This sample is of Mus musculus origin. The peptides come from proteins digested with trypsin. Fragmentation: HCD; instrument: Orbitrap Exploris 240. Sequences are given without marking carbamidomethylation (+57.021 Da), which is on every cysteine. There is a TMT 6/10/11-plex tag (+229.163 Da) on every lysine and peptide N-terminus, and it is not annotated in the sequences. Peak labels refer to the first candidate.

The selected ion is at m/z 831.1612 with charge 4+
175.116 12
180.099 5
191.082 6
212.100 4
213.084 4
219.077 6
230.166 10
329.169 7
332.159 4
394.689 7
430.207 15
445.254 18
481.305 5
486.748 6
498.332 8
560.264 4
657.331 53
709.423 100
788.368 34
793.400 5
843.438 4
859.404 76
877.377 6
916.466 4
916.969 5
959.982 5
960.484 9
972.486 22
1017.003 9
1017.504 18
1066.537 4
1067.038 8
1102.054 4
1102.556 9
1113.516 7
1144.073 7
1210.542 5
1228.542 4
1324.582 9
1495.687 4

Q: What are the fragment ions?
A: 175.116 y1; 191.082 int(M(ox)A-CO); 212.100 int(PN); 213.084 int(PD); 219.077 int(M(ox)A); 230.166 tag ion; 332.159 int(AIM(ox)); 445.254 b2; 481.305 y4-NH3; 498.332 y4; 657.331 b4; 709.423 y6; 788.368 b5; 793.400 y11++; 859.404 b6; 916.466 y13++; 916.969 y13++ isotope; 959.982 y14++; 960.484 y14++ isotope; 972.486 b7; 1017.003 y15++; 1017.504 y15++ isotope; 1066.537 y16++; 1067.038 y16++ isotope; 1102.054 y17++; 1102.556 y17++ isotope; 1113.516 y9; 1210.542 y10-H2O; 1228.542 y10

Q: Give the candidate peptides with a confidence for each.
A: SQPDMAIM(ox)AVNSFVKDCEDPNPLIR, 99%

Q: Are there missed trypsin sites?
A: n = 1; after K15.

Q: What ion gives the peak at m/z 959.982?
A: m/z: 959.982 | Ion: y14++ | Description: the last 14 residues (SFVKDCEDPNPLIR), charge 2+

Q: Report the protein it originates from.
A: AP-2 complex subunit beta (Ap2b1, Q9DBG3), residues 79 to 103.